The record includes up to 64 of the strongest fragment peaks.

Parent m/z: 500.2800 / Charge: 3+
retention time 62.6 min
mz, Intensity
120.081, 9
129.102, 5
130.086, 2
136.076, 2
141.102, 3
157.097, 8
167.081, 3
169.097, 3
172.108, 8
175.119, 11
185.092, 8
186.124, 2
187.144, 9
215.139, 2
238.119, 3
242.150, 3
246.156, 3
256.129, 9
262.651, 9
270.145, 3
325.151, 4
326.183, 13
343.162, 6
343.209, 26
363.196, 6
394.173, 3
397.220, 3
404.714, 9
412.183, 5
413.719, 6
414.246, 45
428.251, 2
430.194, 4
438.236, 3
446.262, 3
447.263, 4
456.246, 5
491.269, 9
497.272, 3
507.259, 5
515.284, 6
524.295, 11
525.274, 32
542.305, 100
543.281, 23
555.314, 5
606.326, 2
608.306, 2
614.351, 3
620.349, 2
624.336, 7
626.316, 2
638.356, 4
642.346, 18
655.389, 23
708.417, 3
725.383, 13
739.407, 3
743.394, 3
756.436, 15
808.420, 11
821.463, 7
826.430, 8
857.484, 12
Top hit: SPASSLVTTIQAPAR
Conf.: secure
Elemental formula: C64H111N19O22 | Theoretical neutral mass: 1497.8151 Da | Protein: Large ribosomal subunit protein uL10c (KIW84_040229, A0A9D4X4R9) | Species: Pisum sativum | Stretches of unproven order: S1-P2
Annotated peaks:
internal PA-CO	141.102
a2	157.097
b2-H2O	167.081
internal PA	169.097
y3++	172.108
y1	175.119
b2	185.092
internal TI-CO	187.144
internal TI	215.139
b3-H2O	238.119
internal IQ	242.150
y2	246.156
b3	256.129
b4-H2O	325.151
y3-NH3	326.183
b4	343.162
y3	343.209
y4-NH3	397.220
b5-H2O	412.183
y4	414.246
b5	430.194
internal PASSL	456.246
a6	515.284
y5	542.305
b6	543.281
internal PASSLV	555.314
a7	614.351
b7-H2O	624.336
b7	642.346
y6	655.389
b8-H2O	725.383
y7-NH3	739.407
b8	743.394
y7	756.436
b9-H2O	826.430
y8	857.484

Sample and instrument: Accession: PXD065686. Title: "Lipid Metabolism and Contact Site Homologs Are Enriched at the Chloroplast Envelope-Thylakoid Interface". Species of origin: Lathyrus oleraceus. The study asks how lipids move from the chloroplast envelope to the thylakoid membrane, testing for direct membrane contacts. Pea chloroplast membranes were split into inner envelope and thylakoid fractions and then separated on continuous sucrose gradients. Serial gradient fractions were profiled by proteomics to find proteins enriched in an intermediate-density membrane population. Sample details: material: chloroplast membrane fraction; extract: sucrose gradient membrane fraction, in-gel tryptic digest. Proteins were subjected to digestion with trypsin. Acquisition instrument: Orbitrap Eclipse.